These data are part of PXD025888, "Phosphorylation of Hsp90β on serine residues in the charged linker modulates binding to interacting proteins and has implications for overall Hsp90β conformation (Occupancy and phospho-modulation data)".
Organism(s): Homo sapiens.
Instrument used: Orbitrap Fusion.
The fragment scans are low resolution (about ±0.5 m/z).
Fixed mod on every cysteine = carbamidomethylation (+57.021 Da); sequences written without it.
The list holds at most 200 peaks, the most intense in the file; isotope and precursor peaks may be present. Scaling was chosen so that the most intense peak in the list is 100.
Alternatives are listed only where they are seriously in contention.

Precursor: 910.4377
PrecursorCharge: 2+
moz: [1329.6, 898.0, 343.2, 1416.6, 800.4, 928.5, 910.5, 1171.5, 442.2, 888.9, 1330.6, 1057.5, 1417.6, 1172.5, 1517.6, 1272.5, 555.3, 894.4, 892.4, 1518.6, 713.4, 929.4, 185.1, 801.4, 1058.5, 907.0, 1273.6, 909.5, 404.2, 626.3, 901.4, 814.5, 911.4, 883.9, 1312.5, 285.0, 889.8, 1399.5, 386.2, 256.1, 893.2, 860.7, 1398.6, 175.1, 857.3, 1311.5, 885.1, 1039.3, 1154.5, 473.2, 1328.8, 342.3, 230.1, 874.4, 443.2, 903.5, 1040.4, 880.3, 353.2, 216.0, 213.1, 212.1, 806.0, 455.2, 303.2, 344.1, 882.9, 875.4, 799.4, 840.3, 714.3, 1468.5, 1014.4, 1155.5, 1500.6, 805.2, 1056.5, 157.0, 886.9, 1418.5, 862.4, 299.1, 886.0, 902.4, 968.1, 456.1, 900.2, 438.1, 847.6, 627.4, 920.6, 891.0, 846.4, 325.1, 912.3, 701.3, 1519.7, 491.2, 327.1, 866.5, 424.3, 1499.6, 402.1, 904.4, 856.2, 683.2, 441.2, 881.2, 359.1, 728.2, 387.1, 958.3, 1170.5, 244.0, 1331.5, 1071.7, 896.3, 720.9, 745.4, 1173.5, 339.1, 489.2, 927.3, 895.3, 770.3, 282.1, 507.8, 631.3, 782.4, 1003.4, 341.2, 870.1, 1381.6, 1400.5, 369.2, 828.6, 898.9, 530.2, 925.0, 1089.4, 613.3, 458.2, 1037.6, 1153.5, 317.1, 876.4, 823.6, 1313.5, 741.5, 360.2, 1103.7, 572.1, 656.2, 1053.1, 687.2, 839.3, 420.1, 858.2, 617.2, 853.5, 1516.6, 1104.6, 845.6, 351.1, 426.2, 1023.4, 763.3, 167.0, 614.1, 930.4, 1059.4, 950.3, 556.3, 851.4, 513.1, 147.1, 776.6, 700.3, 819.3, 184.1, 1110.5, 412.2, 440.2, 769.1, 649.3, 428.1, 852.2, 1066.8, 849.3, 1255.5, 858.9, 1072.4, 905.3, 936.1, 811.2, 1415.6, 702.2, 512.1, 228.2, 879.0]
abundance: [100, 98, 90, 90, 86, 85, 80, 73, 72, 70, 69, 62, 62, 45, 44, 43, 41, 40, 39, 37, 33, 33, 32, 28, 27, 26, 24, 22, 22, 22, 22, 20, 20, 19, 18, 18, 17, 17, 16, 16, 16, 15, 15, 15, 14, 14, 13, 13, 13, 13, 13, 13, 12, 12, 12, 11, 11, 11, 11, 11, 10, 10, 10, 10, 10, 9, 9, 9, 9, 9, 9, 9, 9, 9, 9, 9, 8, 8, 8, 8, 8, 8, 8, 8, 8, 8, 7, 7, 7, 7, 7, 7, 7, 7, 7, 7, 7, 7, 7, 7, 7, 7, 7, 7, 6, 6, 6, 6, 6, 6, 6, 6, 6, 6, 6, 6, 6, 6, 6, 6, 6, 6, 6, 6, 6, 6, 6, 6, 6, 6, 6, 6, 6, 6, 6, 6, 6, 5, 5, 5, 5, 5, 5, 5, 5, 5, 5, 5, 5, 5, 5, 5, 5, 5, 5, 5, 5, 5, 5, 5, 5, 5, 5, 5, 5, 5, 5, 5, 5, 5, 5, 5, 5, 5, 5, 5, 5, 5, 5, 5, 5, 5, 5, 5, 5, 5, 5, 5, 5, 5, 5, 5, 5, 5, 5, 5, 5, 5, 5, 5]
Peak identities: [(185.1, "y1 +R[Label:13C(6)15N(4)]"), (256.1, "y2 +A"), (343.2, "y3 +S"), (442.2, "y4 +V"), (555.3, "y5 +I"), (626.3, "y6 +A"), (713.4, "y7 +S"), (800.4, "y8 +S"), (928.5, "y9 +Q"), (1057.5, "y10 +E"), (1171.5, "y11 +N"), (1272.5, "y12 +T"), (1329.6, "y13 +G"), (1416.6, "y14 +S"), (1517.6, "y15 +T"), (175.1, "b2 +SS"), (303.2, "b3 +Q"), (404.2, "b4 +T"), (491.2, "b5 +S"), (649.3, "b7 +GT"), (763.3, "b8 +N"), (892.4, "b9 +E"), (325.1, "y3-H2O"), (782.4, "y8-H2O"), (1153.5, "y11-H2O"), (1154.5, "y11-NH3"), (1255.5, "y12-NH3"), (1500.6, "y15-NH3"), (157.0, "b2-H2O"), (285.0, "b3-H2O"), (386.2, "b4-H2O"), (473.2, "b5-H2O"), (530.2, "b6-H2O"), (631.3, "b7-H2O"), (874.4, "b9-H2O"), (1003.4, "b10-NH3"), (1089.4, "b11-H2O"), (147.1, "a2"), (901.4, "precursor-H2O 2+"), (443.2, "y4 isotope"), (556.3, "y5 isotope"), (627.4, "y6 isotope"), (714.3, "y7 isotope"), (801.4, "y8 isotope"), (893.2, "b9 isotope"), (929.4, "y9 isotope"), (1058.5, "y10 isotope"), (1155.5, "y11-NH3 isotope"), (1172.5, "y11 isotope"), (1273.6, "y12 isotope"), (1330.6, "y13 isotope"), (1417.6, "y14 isotope"), (1518.6, "y15 isotope")]
Top hit: SSQTSGTNEQSSAIVSAR[Label:13C(6)15N(4)]
Match confidence: high, 99%
Also possible: none
Modifications: a heavy SILAC label on R18; Elemental formula: C64[13C]6H120N20[15N]4O32; Precursor error: +1.4 ppm; Share of listed intensity explained: 53%; Backbone bonds with an ion: 16 of 17; Protein match: General vesicular transport factor p115 (USO1, O60763); Neutral mass: 1818.861 Da